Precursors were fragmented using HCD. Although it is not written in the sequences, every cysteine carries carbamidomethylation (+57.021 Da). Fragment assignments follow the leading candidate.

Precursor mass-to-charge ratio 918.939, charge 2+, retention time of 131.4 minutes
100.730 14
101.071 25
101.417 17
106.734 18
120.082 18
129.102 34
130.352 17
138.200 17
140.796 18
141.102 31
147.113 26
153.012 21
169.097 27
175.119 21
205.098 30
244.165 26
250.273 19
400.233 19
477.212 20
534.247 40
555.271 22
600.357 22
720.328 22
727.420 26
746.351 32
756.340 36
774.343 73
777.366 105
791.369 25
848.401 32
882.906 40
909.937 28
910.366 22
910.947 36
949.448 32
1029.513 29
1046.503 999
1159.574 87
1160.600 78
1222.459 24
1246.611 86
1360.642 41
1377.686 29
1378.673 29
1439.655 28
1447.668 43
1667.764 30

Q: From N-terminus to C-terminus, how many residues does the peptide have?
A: It has 20 residues.

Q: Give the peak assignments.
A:
mz,ion
175.12,y1
534.25,y6
777.37,y9
848.40,y10
949.45,y11
1046.50,y12
1159.57,y13
1246.61,y14
1447.67,y16
205.10,b2
477.21,b5
791.37,b8
1360.64,b15
774.34,b8-NH3
909.94,prec-H2O++
101.07,immonium Q
120.08,immonium F

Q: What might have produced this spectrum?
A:
  GFGQSNSLPTAGSVGGGMGR (confident)

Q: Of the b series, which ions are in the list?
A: b2, b5, b8 and b15.

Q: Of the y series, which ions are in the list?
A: y1, y6, y9, y10, y11, y12, y13, y14 and y16.

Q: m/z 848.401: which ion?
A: The peak at m/z 848.401 belongs to y10, i.e. the last 10 residues (AGSVGGGMGR), charge 1+.